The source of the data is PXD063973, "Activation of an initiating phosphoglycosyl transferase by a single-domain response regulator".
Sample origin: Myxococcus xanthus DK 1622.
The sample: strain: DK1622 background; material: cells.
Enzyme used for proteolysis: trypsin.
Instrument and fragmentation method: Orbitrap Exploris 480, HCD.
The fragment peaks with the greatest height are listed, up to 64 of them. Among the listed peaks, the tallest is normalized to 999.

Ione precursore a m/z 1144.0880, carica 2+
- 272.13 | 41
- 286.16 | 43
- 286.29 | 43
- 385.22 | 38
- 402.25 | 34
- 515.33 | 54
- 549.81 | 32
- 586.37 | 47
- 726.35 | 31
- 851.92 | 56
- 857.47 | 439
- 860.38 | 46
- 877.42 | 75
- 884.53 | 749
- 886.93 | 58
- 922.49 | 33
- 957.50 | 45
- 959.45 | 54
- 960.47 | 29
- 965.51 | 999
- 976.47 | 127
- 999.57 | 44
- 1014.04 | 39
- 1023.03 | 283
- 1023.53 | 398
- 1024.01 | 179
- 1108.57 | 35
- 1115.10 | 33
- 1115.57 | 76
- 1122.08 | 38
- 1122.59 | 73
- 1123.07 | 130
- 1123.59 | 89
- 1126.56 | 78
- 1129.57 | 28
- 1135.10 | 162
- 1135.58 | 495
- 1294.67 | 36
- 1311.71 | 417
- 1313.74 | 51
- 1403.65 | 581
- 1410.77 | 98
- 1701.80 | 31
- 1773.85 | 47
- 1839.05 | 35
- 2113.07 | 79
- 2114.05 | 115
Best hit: LEDSEFRVPQSDAQVALLNR
Est. probability: 99%
Formula: C98H159N29O34
Precursor mass error: +0.4 ppm
Matched intensity: 80%
Protein's organism: Myxococcus xanthus
Observed mass: 2286.161 Da
Stretches of unproven order: L1-E2, S4-E5, F6-R7, P9-S11, A13-V15, L18-N19
Peak labels:
y3 402.25
y4 515.33
y5 586.37
y8 884.53
y9 999.57
y12 1311.71
y13 1410.77
y15^2 857.47
y17^2 965.51
y18^2 1023.03
b7 877.42
b8 976.47
b12 1403.65
b15 1701.80
b16^2 886.93
b19 2113.07
y2-NH3 272.13
y3-NH3 385.22
y12-NH3 1294.67
y18-H2O^2 1014.04
b7-NH3 860.38
b8-NH3 959.45
precursor-H2O^2 1135.10
precursor-NH3^2 1135.58
y18^2 M+1 1023.53